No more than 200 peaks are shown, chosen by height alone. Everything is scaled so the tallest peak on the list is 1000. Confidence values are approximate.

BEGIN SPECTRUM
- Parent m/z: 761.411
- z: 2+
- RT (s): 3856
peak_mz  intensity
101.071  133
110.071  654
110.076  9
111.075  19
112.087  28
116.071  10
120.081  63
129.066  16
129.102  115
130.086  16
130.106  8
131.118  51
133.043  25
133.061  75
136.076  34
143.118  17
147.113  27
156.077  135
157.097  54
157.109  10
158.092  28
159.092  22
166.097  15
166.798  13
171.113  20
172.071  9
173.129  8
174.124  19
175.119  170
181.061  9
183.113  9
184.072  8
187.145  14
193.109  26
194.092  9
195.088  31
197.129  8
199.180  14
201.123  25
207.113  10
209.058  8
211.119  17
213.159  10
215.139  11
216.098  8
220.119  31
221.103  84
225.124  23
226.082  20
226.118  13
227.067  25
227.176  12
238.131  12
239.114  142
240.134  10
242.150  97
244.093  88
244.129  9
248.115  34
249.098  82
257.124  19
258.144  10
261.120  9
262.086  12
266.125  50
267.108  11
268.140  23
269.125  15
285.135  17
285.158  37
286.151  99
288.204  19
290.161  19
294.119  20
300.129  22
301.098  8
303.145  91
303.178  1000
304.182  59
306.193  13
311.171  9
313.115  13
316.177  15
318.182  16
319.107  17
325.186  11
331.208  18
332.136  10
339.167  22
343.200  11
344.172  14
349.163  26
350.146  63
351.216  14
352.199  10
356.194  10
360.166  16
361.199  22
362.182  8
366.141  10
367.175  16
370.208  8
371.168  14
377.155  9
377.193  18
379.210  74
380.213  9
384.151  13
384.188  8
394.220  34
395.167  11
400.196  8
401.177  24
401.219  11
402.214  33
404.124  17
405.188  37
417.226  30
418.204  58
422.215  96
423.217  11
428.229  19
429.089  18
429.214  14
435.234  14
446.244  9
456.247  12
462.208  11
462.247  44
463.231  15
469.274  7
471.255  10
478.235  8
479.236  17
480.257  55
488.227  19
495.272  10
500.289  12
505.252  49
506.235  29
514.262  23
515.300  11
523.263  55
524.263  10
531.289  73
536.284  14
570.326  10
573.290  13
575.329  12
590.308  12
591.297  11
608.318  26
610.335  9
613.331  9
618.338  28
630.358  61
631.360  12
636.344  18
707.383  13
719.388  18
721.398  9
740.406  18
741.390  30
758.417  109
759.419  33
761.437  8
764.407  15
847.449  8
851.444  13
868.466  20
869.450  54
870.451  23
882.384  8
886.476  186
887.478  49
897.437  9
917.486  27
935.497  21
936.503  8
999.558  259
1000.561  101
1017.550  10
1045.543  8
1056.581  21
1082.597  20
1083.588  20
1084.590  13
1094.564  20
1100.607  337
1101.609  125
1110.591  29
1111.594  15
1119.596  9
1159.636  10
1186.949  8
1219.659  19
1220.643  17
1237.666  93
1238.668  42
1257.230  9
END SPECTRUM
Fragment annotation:
imm Q: 101.07
imm H: 110.07
imm H 13C: 111.08
imm R-NH3: 112.09
a1: 129.10
a1 13C: 130.11
b1: 157.10
y1-H2O: 157.11
y1-NH3: 158.09
y1: 175.12
internal TL-CO: 187.15
internal TL-H2O: 197.13
internal HT-CO: 211.12
internal VL: 213.16
internal TL: 215.14
internal DQ-CO: 216.10
internal HT-H2O: 221.10
internal QH-CO: 238.13
internal HT: 239.11
internal LQ: 242.15
internal DQ: 244.09
internal QQ: 257.12
internal QH: 266.13
b2: 285.16
y2-NH3: 286.15
y2: 303.18
y2 13C: 304.18
internal TLQ-H2O: 325.19
internal TLQ: 343.20
internal QHT-H2O: 349.16
internal HTL: 352.20
internal QQV: 356.19
internal QHT: 367.18
internal LQQ: 370.21
a3: 394.22
y3-H2O: 400.20
y3-NH3: 401.18
b3-NH3: 405.19
y3: 418.20
b3: 422.22
b3 13C: 423.22
internal QVLD: 456.25
internal LQQV: 469.27
internal TLQQ: 471.26
internal QHTL: 480.26
b4-H2O: 505.25
b4-NH3: 506.24
y4-NH3: 514.26
b4: 523.26
b4 13C: 524.26
y4: 531.29
y5-NH3: 613.33
b5-H2O: 618.34
y5: 630.36
y5 13C: 631.36
b5: 636.34
y6-H2O: 740.41
y6-NH3: 741.39
y6: 758.42
y6 13C: 759.42
b6: 764.41
y7-H2O: 868.47
y7-NH3: 869.45
y7-NH3 13C: 870.45
y7: 886.48
y7 13C: 887.48
y8: 999.56
y8 13C: 1000.56
y9-H2O: 1082.60
y9-NH3: 1083.59
y9-NH3 13C: 1084.59
y9: 1100.61
y9 13C: 1101.61
y10-NH3: 1220.64
y10: 1237.67
y10 13C: 1238.67
Top hit: (+43.01)-LQHTLQQVLDQR
Posterior probability: 0.99
Calculated mass: 1520.8059 Da | Intensity explained: 69% | Source protein: DNA fragmentation factor subunit alpha (DFFA, O00273) | Organism: Homo sapiens | Measured neutral mass: 1520.807 Da | Order taken from the database: none

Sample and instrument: The sample was prepared from Homo sapiens. Conditions of this sample: clinical group: histologically normal; time: adult; material: CD4+ T cells; extract: basic reversed-phase peptide fractionation; method: basic reversed-phase fractionation, LTQ Orbitrap Velos; fraction: 13. Enzymatic digestion was performed using trypsin. Precursors were fragmented using HCD.